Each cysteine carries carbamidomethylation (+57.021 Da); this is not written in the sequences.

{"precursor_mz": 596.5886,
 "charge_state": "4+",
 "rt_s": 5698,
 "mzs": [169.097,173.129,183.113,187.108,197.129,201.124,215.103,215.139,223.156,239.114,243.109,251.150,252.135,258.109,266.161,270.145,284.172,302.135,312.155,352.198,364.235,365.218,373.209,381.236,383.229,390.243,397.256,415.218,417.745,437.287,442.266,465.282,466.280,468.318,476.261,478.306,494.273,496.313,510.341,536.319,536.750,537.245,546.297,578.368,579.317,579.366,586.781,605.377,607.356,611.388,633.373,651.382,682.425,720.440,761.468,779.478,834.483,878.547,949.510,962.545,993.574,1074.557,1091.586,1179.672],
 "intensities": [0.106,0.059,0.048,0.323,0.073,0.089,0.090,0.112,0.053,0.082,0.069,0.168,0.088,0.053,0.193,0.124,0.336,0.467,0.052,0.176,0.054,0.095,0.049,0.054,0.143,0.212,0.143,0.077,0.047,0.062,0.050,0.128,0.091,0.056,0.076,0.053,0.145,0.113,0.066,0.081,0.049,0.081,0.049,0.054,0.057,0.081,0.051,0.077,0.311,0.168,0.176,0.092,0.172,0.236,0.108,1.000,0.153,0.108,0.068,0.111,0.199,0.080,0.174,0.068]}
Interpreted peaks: 284.172 is y2 | 397.256 is y3 | 510.341 is y4 | 611.388 is y5 | 682.425 is y6 | 779.478 is y7 | 390.243 is y7++ | 878.547 is y8 | 993.574 is y9 | 1179.672 is y11 | 494.273 is b5 | 607.356 is b6 | 720.440 is b7 | 834.483 is b8 | 417.745 is b8++ | 962.545 is b9 | 1091.586 is b10 | 546.297 is b10++ | 266.161 is y2-H2O | 761.468 is y7-H2O | 381.236 is y7-H2O++ | 476.261 is b5-H2O | 1074.557 is b10-NH3 | 466.280 is a5 | 169.097 is internal PA | 173.129 is internal IS-CO | 183.113 is internal IS-H2O | 187.108 is internal SV | 197.129 is internal VP | 201.124 is internal IS | 215.103 is internal VD | 215.139 is internal IT | 223.156 is internal HL-CO | 239.114 is internal TH | 243.109 is internal NQ | 251.150 is internal HL | 252.135 is internal PAT-H2O | 258.109 is internal QE | 270.145 is internal PAT | 302.135 is internal SVD | 312.155 is internal DVP | 352.198 is internal ITH | 364.235 is internal HLL | 383.229 is internal PATL | 415.218 is internal ISVD | 465.282 is internal ITHL | 496.313 is internal PATLL | 633.373 is internal PATLLH
Call: AAITHLLNQEISVDVPATLLHK
How sure: 99%
Next best: none found
Modified residues: none | Error: -0.8 ppm | Explained intensity: 87% | Protein match: Glucosamine-6-phosphate deaminase (nagB, P65512) | Protein positions: 205-226 | Taxon: Staphylococcus aureus

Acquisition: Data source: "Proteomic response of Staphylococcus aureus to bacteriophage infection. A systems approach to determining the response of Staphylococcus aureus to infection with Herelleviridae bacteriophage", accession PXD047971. Source species: Staphylococcus aureus. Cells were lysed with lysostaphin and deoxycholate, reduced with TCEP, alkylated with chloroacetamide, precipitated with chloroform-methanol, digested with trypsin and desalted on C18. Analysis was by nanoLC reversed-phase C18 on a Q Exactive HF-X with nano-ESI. Experimental condition: strain: SA191REV (sequence type 239); material: cells; medium: LB. The proteins underwent trypsin digestion.